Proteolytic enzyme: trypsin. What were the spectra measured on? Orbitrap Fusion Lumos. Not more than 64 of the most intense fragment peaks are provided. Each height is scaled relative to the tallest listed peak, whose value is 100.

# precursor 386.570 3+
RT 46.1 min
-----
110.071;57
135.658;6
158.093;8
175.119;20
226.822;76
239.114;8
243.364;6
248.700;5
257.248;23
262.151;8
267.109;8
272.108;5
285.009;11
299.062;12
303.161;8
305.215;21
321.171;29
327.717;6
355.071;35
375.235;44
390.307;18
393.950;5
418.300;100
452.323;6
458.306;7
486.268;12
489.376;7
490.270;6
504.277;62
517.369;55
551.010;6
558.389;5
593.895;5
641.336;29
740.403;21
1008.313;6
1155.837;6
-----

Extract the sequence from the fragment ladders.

Precursor m/z = 386.570, charge = 3+, neutral mass = 1156.688 Da.

y series from the C-terminal end, starting value H2O + H+ (19.018):
y1 175.119: +156.101 = R
y2 262.151: +87.032 = S
y3 375.235: +113.084 = L/I
y4 504.277: +129.042 = E
y5 641.336: +137.059 = H
y6 740.403: +99.067 = V
From the final y ion to the full peptide (MH+): 417.29 = L/I with the terminal +304.21

b-ion series, N-terminus onward, starting at 1.007 (a proton):
b1 418.300: +417.293 = L/I with the terminal +304.21
b2 517.369: +99.069 = V

We match the spectrum to [+304.2071]-LVHELSR, calculated mass 1156.689 Da. The ladders do not distinguish L from I.

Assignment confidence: confident
Fragment ions:
ion	m/z
y1 +R	175.119
y2 +S	262.151
y3 +L	375.235
y4 +E	504.277
y5 +H	641.336
y5^2	321.171
y6 +V	740.403
b1 +[+304.2071]-L	418.300
b2 +V	517.369
b3^2 +H	327.717
y1-NH3	158.093
y4-H2O	486.268
a1	390.307
a2	489.376
HE-CO internal	239.114
HE internal	267.109
imm(H)	110.071
whole tag	305.215